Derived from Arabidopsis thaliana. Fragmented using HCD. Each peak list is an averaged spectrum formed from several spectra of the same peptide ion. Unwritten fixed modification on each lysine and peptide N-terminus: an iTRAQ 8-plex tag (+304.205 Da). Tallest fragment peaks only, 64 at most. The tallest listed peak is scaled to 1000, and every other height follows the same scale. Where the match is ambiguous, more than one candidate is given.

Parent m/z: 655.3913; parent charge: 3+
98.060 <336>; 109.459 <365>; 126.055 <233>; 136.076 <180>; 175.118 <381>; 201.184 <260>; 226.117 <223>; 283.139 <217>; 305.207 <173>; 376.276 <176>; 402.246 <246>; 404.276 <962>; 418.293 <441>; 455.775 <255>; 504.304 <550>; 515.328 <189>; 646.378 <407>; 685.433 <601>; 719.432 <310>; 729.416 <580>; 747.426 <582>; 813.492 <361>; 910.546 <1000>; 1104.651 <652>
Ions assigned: 175.118 (y1), 402.246 (y4), 515.328 (y5), 685.433 (y7), 813.492 (y8), 910.546 (y9), 455.775 (y9^2+), 504.304 (y10^2+), 1104.651 (y11), 404.276 (b1), 646.378 (b5), 747.426 (b6), 729.416 (b6-18), 719.432 (a6), 226.117 (int. PQ), 283.139 (int. PQG), 305.207 (cleaved tag)
Possible sequences:
1) VAGGGTIPPPQGLLGLGR, probability 0.99
Molecular formula: C81[13C]7H150N25[15N]O24
Calculated mass: 1963.1521 Da
Matched intensity: 79%
Order taken from the database: A2-G5, G12-L13, G15-G17